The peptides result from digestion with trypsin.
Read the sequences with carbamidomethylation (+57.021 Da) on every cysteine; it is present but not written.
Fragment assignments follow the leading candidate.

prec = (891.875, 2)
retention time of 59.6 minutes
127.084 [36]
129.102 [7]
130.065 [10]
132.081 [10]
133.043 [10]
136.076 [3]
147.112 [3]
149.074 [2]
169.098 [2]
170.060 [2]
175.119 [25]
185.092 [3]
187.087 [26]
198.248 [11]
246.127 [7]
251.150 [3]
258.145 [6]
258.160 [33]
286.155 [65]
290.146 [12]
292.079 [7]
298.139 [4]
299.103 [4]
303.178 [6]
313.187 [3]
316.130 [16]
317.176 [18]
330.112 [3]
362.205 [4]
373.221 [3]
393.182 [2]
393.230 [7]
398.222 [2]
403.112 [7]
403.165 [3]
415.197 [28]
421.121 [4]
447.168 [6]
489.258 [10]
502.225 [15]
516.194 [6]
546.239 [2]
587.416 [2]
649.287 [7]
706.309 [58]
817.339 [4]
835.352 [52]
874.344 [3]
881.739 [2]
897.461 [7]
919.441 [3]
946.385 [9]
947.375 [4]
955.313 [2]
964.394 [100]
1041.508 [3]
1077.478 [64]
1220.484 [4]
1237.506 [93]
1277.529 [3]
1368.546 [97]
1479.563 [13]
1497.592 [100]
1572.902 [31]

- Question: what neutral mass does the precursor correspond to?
  In daltons, 1781.735, from (m/z − 1.00728) × 2.

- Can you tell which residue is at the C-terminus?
  R, arginine.

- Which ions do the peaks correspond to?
  y7: 964.394
y11: 1497.592
y10: 1368.546
y9: 1237.506
b2: 286.155
y8: 1077.478
y5: 706.309
y6: 835.352
a2: 258.160
b3: 415.197
y1: 175.119
int. WE: 316.130
immonium C(cam): 133.043
y3: 489.258
y7-H2O: 946.385
int. MC: 292.079
int. EMC-H2O: 403.112
y4: 649.287
y2: 303.178
int. WEM: 447.168
y6-H2O: 817.339
y9-NH3: 1220.484
int. EMC: 421.121
y7-NH3: 947.375
int. CIE: 403.165
b4: 546.239

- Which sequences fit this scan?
  VWEMCIEEGCWQR
ID confidence: very high, 99%

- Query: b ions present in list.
  b2, b3 and b4.

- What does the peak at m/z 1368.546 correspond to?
  m/z 1368.546 is identified as y10, representing the last 10 residues (MCIEEGCWQR), charge 1+.

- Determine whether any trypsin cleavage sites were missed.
  Missed cleavages: none.

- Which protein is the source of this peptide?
  Family C2 unassigned peptidase (C02 family) (A0A3Q0KJ03), residues 433 to 445; number of other genes with the same peptide: 1.